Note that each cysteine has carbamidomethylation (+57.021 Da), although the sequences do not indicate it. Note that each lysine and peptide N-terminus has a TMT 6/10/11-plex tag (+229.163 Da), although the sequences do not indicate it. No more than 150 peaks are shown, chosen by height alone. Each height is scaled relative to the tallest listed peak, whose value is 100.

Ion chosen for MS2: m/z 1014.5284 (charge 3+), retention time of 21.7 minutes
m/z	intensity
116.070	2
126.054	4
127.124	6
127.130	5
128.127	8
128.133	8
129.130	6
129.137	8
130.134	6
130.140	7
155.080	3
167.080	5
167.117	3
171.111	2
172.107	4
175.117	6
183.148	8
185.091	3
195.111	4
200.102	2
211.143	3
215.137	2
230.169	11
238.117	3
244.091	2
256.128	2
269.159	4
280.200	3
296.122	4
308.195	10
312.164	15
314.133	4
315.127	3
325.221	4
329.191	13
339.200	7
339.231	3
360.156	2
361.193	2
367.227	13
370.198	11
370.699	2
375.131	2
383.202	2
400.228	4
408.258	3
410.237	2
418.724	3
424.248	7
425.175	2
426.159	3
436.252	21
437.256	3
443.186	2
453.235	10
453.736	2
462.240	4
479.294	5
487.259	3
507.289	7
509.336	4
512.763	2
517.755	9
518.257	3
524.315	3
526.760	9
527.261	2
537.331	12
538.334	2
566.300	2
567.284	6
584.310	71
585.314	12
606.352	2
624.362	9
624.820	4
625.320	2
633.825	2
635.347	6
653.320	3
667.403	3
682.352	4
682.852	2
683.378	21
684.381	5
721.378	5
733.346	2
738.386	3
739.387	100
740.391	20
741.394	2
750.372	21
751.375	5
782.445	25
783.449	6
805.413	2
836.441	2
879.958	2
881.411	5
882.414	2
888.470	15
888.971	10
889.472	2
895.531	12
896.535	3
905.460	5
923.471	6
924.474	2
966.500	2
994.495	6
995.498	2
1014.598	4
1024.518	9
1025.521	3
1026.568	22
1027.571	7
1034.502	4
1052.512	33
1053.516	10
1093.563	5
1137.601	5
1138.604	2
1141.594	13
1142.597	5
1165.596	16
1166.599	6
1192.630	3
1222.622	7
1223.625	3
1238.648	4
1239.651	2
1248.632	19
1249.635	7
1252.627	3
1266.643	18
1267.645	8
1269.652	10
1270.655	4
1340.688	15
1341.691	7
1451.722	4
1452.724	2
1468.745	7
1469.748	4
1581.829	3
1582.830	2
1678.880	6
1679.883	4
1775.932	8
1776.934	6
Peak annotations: 175.117 y1, 329.191 y3, 400.228 y4, 487.259 y5, 584.310 y6, 683.378 y7, 782.445 y8, 895.531 y9, 1026.568 y10, 1141.594 y11, 1269.652 y12, 1340.688 y13, 1468.745 y14, 1581.829 y15, 1678.880 y16, 1775.932 y17, 888.470 y17^2+, 367.227 b1, 424.248 b2, 537.331 b3, 624.362 b4, 739.387 b5, 370.198 b5^2+, 836.441 b6, 418.724 b6^2+, 923.471 b7, 462.240 b7^2+, 1052.512 b8, 526.760 b8^2+, 1165.596 b9, 1266.643 b10, 633.825 b10^2+, 682.352 b11^2+, 312.164 y3-17, 383.202 y4-17, 566.300 y6-18, 567.284 y6-17, 1252.627 y12-17, 1451.722 y14-17, 879.958 y17-17^2+, 606.352 b4-18, 721.378 b5-18, 361.193 b5-18^2+, 905.460 b7-18, 453.235 b7-18^2+, 1034.502 b8-18, 517.755 b8-18^2+, 1248.632 b10-18, 624.820 b10-18^2+, 339.231 a1, 509.336 a3, 1024.518 a8, 1137.601 a9, 1238.648 a10, 155.080 int(PG), 167.080 int(PS-18), 167.117 int(PP-28), 171.111 int(GL), 172.107 int(QA-28), 183.148 int(PI-28), 185.091 int(PS), 195.111 int(PP), 200.102 int(QA), 211.143 int(PI), 215.137 int(IT), 238.117 int(PSA-18), 244.091 int(QD), 256.128 int(PSA), 296.122 int(PSE-18), 308.195 int(PPI), 314.133 int(PSE), 315.127 int(AQD), 339.200 int(PIQ), 360.156 int(DMI), 375.131 int(QDM), 410.237 int(PIQA), 436.252 int(PPIQ), 443.186 int(QAQD), 507.289 int(PPIQA), 635.347 int(PPIQAQ), 653.320 int(PIQAQD), 230.169 tag ion, 127.124 reporter ion, 127.130 reporter ion, 128.127 reporter ion, 128.133 reporter ion, 129.130 reporter ion, 129.137 reporter ion, 130.134 reporter ion, 130.140 reporter ion, 370.699 b5^2+ isotope, 437.256 int(PPIQ) isotope, 453.736 b7-18^2+ isotope, 518.257 b8-18^2+ isotope, 527.261 b8^2+ isotope, 538.334 b3 isotope, 585.314 y6 isotope, 625.320 b10-18^2+ isotope, 682.852 b11^2+ isotope, 684.381 y7 isotope, 740.391 b5 isotope, 741.394 b5 2nd isotope, 783.449 y8 isotope, 888.971 y17^2+ isotope, 889.472 y17^2+ 2nd isotope, 896.535 y9 isotope, 924.474 b7 isotope, 1025.521 a8 isotope, 1027.571 y10 isotope, 1053.516 b8 isotope, 1138.604 a9 isotope, 1142.597 y11 isotope, 1166.599 b9 isotope, 1239.651 a10 isotope, 1249.635 b10-18 isotope, 1267.645 b10 isotope, 1270.655 y12 isotope, 1341.691 y13 isotope, 1452.724 y14-17 isotope, 1469.748 y14 isotope, 1582.830 y15 isotope, 1679.883 y16 isotope, 1776.934 y17 isotope
Putative IDs:
1. HGLSDPSEITPPIQAQDMIVVPSAPGR, probability 99%
Mods: only the fixed ones | Formula: C130[13C]4H218N35[15N]O42S | Monoisotopic mass: 3040.5855 Da | Mass error: -7.3 ppm | Explained intensity: 90% | Bond coverage: 25 of 26 | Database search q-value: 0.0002 | Measured neutral mass: 3040.563 Da | Residues whose order the peaks leave open: P25-G26

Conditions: They suggest casein labelled with tandem mass tags (TMT) and measured in four runs, possibly as a method or standard test. The proteins had been digested by trypsin. Fragmentation technique: HCD.